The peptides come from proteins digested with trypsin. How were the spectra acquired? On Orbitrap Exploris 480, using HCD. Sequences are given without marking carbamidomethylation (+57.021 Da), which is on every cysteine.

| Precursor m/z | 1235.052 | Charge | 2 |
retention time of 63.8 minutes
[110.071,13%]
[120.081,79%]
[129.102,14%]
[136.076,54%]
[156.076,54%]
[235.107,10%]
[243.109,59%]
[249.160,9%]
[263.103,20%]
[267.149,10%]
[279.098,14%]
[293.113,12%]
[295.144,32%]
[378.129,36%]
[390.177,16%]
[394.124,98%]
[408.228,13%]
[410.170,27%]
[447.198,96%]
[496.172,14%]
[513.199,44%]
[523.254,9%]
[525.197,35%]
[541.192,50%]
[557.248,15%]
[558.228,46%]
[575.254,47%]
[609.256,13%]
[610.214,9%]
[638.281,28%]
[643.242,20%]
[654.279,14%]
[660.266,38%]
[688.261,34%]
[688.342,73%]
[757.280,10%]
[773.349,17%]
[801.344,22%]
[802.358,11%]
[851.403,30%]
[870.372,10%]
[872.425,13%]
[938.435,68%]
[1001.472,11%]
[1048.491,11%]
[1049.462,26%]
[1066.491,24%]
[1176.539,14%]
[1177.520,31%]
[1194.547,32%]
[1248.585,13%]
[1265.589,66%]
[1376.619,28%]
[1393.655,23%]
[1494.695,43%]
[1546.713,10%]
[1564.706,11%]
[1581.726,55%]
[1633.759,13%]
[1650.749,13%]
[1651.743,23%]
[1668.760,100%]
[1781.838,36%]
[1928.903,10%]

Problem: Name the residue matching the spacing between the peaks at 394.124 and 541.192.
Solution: Observed 147.068, residue mass 147.068, matched to phenylalanine (F).

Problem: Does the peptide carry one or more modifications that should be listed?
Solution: None.

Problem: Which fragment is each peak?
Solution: immonium H 110.071, immonium F 120.081, immonium Y 136.076, y1 156.076, FS internal 235.107, y2 243.109, DF internal 263.103, FF-CO internal 267.149, b2 279.098, FF internal 295.144, DDF internal 378.129, y3 390.177, b3 394.124, FFL internal 408.228, DFF internal 410.170, y4 447.198, a4 513.199, DFFL internal 523.254, DDFF internal 525.197, b4 541.192, y5-H2O 557.248, y5-NH3 558.228, y5 575.254, a5 660.266, b5 688.261, y6 688.342, a6 773.349, b6 801.344, y7 851.403, b7-H2O 870.372, y8 938.435, y9-H2O 1048.491, y9-NH3 1049.462, y9 1066.491, y10-H2O 1176.539, y10-NH3 1177.520, y10 1194.547, y11 1265.589, y12-NH3 1376.619, y12 1393.655, y13 1494.695, y14-NH3 1564.706, y14 1581.726, y15-H2O 1650.749, y15-NH3 1651.743, y15 1668.760, y16 1781.838, y17 1928.903

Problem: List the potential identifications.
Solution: YDDFFLSSTQAQQSYLQGFSH
Est. probability: 99%
Runners-up: none in contention

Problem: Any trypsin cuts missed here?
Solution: No, none.

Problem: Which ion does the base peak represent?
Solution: The ion y15 gives the peak at m/z 1668.760; it corresponds to the last 15 residues (SSTQAQQSYLQGFSH), charge 1+.